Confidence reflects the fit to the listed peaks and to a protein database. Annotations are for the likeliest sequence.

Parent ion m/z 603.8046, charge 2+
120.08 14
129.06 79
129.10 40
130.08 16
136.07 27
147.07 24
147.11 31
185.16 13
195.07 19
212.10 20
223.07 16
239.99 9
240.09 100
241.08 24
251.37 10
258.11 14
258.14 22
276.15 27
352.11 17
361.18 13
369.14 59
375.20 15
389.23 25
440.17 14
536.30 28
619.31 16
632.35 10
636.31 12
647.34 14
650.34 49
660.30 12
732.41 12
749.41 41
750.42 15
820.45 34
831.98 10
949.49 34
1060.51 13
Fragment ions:
* 240.09 = b2-H2O
* 369.14 = b3-H2O
* 650.34 = y5
* 749.41 = y6
* 129.10 = y1-H2O
* 820.45 = y7
* 949.49 = y8
* 147.11 = y1
* 536.30 = y4
* 276.15 = y2
* 389.23 = y3
* 241.08 = b2-NH3
* 258.14 = y2-H2O
* 130.08 = y1-NH3
* 375.20 = internal-NFL
* 120.08 = immonium F
* 258.11 = b2
* 440.17 = b4-H2O
* 1060.51 = y9-NH3
* 361.18 = internal-VNF
What it could be:
- EQEAVNFLEK: high
PTMs: none
Precursor error: +1.5 ppm
Matched intensity: 65%
Bond coverage: 8 of 9
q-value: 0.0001
Neutral mass: 1205.595 Da
Order not fixed by the main ion series: E1-Q2

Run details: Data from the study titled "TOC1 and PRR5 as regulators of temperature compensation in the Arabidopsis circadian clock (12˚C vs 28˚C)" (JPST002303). The sample derives from Arabidopsis thaliana. Proteins were proteolysed with trypsin. Peptides were fragmented with HCD and the spectra were recorded on Orbitrap Exploris 480.